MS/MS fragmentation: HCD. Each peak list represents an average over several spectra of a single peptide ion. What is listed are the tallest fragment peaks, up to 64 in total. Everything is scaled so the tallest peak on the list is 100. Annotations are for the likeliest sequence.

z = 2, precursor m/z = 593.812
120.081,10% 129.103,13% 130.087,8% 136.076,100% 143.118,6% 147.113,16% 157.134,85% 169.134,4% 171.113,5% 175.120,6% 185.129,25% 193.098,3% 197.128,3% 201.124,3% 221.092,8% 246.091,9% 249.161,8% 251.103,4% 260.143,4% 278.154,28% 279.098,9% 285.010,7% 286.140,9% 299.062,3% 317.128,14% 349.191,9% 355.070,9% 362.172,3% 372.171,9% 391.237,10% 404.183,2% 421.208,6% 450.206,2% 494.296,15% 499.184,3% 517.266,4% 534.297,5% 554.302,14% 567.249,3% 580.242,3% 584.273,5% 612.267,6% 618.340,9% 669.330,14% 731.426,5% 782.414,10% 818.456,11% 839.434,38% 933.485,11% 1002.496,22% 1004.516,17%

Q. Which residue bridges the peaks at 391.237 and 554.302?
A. The distance between the peaks is 163.065, which fits the residue mass of tyrosine (Y), 163.063.

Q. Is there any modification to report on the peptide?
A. No modification to report.

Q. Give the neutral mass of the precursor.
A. Neutral mass: 1185.609 Da; formula: (m/z − 1.00728) × 2.

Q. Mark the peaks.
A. 147.113 y1 | 278.154 y2 | 391.237 y3 | 554.302 y4 | 669.330 y5 | 782.414 y6 | 839.434 y7 | 1002.496 y8 | 185.129 b2 | 129.103 y1-H2O | 130.087 y1-NH3 | 260.143 y2-H2O | 157.134 a2 | 143.118 int. GI-CO | 171.113 int. GI | 193.098 int. YG-CO | 221.092 int. YG | 251.103 int. DY-CO | 279.098 int. DY | 286.140 int. GID | 136.076 immonium Y

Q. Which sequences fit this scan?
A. ALYGIDYLMK
Confidence: confident, 99%
Other candidates: nothing close

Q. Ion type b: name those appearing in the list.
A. b2.

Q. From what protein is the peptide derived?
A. Formate acetyltransferase 1 (pflB, P09373), residues 186 to 195.

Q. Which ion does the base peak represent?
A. m/z 136.076 is immonium Y: the immonium ion of tyrosine.

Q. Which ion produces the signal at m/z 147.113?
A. m/z 147.113 represents y1, namely the last residue (K), charge 1+.